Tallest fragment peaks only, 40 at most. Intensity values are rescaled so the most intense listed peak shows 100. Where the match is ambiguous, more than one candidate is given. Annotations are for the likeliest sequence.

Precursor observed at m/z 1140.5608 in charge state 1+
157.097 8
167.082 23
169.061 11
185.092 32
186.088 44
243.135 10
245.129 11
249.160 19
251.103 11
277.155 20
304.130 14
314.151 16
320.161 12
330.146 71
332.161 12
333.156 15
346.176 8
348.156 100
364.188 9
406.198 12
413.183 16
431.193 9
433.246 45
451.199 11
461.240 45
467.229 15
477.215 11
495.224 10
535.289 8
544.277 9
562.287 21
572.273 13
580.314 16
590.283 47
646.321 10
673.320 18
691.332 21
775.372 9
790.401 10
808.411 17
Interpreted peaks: y7 at 808.41; b2 at 186.09; b3 at 333.16; y7-H2O at 790.40; b7-H2O at 775.37
Peptide call: GQFPSYLETV
Confidence in the match: 0.60
Lower-ranked matches: nothing close
Measured neutral mass: 1139.554 Da

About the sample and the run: The sample was prepared from Homo sapiens. Data were acquired on peptides that had not been treated with a protease. The peptides were measured on Orbitrap Fusion.